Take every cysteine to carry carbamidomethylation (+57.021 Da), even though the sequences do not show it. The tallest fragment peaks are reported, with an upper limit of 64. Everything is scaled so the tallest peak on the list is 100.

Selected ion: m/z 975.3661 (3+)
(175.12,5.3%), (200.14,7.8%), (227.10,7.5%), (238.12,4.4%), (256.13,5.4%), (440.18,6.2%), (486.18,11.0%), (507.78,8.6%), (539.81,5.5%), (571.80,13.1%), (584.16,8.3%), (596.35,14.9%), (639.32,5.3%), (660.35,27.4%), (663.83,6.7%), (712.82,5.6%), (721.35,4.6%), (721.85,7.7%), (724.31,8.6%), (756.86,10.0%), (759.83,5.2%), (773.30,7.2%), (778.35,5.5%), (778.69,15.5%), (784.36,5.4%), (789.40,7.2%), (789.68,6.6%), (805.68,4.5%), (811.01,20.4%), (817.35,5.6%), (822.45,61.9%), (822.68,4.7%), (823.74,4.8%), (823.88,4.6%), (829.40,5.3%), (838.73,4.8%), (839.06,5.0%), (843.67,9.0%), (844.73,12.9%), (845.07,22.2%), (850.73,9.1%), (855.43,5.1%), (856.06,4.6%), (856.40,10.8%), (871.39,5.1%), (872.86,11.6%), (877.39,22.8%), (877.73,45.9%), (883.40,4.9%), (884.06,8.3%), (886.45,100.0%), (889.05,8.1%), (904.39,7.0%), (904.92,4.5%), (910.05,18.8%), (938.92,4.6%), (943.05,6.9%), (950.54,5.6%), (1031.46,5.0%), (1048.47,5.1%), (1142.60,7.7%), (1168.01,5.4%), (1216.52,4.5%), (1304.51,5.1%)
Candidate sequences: no peptide assigned

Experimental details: Species listed for the study: Saccharomyces cerevisiae and Homo sapiens. Sample conditions: extract: phosphopeptides (Fe(III)-IMAC enrichment). MS/MS acquired on Orbitrap Fusion Lumos.